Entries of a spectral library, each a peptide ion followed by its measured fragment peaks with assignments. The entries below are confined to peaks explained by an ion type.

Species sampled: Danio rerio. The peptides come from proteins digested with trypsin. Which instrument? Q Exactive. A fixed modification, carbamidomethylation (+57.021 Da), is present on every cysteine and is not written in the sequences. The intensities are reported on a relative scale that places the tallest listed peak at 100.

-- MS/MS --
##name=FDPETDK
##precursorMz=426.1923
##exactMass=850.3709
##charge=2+
70.066 53 imm. P; 74.061 8 imm. T; 84.045 14 imm. E-H2O; 84.081 20 imm. K-NH3; 88.040 6 imm. D
102.055 7 imm. E; 120.081 100 imm. F; 129.102 22 y1-H2O; 130.086 9 y1-NH3; 147.113 16 y1
235.107 31 a2; 262.137 6 y2; 263.102 12 b2; 295.144 17 y5^2; 328.151 5 int PET
363.187 19 y3; 443.176 10 int DPET; 474.219 4 y4-H2O; 492.230 8 y4; 571.271 3 y5-H2O
589.280 27 y5
Certainty: firm, 98%

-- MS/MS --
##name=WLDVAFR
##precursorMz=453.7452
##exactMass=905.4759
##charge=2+
72.081 34 imm. V; 86.097 100 imm. L/I; 88.040 3 imm. D; 120.081 74 imm. F; 158.092 3 y1-NH3
159.091 55 imm. W; 175.119 16 y1; 272.175 26 a2; 286.139 4 int DVA; 305.161 9 y2-NH3
322.186 4 y2; 376.196 5 y3-NH3; 393.223 11 y3; 492.291 24 y4; 607.317 37 y5
720.401 15 y6
Certainty: firm, 99%